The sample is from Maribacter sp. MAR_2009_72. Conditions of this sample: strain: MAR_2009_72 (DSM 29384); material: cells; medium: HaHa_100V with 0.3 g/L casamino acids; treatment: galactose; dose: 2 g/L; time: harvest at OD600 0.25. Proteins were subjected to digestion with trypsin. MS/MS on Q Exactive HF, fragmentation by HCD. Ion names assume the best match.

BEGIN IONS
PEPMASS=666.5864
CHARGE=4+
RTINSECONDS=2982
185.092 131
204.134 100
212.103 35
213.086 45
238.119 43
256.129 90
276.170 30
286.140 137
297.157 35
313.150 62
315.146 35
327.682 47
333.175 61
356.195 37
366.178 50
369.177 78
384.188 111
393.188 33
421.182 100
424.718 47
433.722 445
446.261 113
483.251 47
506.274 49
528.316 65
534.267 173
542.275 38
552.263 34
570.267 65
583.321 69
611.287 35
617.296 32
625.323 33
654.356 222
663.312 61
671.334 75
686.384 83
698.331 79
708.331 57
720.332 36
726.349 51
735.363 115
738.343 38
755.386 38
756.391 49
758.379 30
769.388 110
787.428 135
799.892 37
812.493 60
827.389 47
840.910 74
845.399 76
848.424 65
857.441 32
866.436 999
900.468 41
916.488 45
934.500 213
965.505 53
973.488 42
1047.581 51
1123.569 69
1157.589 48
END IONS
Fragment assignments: b2+ = 185.092 | y2+ = 204.134 | int(PD) = 213.086 | b3-H2O+ = 238.119 | b3+ = 256.129 | int(FK) = 276.170 | int(PAGA) = 297.157 | b4+ = 313.150 | int(WQ) = 315.146 | y6++ = 327.682 | y3+ = 333.175 | a5+ = 356.195 | b5-H2O+ = 366.178 | int(PVGD) = 369.177 | b5+ = 384.188 | int(PDAH) = 421.182 | y8-H2O++ = 424.718 | y8++ = 433.722 | y4+ = 446.261 | y9++ = 483.251 | int(PDAHI) = 534.267 | a6+ = 542.275 | b6+ = 570.267 | y5+ = 583.321 | y6+ = 654.356 | int(PDAHIE) = 663.312 | b13++ = 671.334 | b7+ = 698.331 | b15++ = 735.363 | y7+ = 769.388 | b8-H2O+ = 827.389 | b18-H2O++ = 840.910 | b8+ = 845.399 | y8-H2O+ = 848.424 | y8+ = 866.436 | y9+ = 965.505 | b9+ = 973.488 | y11+ = 1123.569
Assignment: SPAGAWQFKPVGDAGAGTVPDAHIEGK
Match confidence: 99%
Modifications: none
Theoretical neutral mass: 2662.3140 Da
Precursor mass error: +0.9 ppm
Measured neutral mass: 2662.316 Da